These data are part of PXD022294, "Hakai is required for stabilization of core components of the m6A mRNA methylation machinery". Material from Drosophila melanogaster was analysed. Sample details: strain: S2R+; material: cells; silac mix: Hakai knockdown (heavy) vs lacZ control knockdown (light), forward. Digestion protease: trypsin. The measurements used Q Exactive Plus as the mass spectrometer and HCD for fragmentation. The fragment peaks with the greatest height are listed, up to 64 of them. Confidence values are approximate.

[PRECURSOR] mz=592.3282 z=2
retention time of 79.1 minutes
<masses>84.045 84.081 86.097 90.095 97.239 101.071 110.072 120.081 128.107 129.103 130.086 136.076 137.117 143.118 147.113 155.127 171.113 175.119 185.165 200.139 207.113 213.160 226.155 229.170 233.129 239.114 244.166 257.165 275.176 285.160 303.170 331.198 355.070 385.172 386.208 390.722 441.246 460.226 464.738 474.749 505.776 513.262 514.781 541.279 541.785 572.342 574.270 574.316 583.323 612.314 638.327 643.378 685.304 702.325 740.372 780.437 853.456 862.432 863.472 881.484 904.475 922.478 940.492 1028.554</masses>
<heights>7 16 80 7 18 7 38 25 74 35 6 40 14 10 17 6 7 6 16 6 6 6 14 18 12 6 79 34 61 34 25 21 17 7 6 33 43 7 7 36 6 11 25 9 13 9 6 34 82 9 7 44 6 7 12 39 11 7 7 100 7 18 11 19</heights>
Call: [Acetyl]-LFTHAQLSPK
Match confidence: medium
Close rivals: n/a
Fragment matches: {"y8": 881.484, "precursor-H2O++": 583.323, "imm(L/I)": 86.097, "y2": 244.166, "a1": 128.107, "a2": 275.176, "y6": 643.378, "y8++": 441.246, "y7": 780.437, "imm(H)": 110.072, "y1-H2O": 129.103, "b2-H2O": 285.160, "y7++": 390.722, "y9++": 514.781, "b2": 303.170, "imm(F)": 120.081, "y3": 331.198, "y9": 1028.554, "b8-H2O": 922.478, "y1": 147.113, "imm(K-NH3)": 84.081, "y2-H2O": 226.155, "b6": 740.372, "b7": 853.456, "b8": 940.492, "y5": 572.342, "b4": 541.279, "b5": 612.314, "imm(Q)": 101.071, "y8-H2O": 863.472, "imm(Q-NH3)": 84.045, "b3-H2O": 386.208, "int TH": 239.114, "y9-H2O++": 505.776, "y1-NH3": 130.086}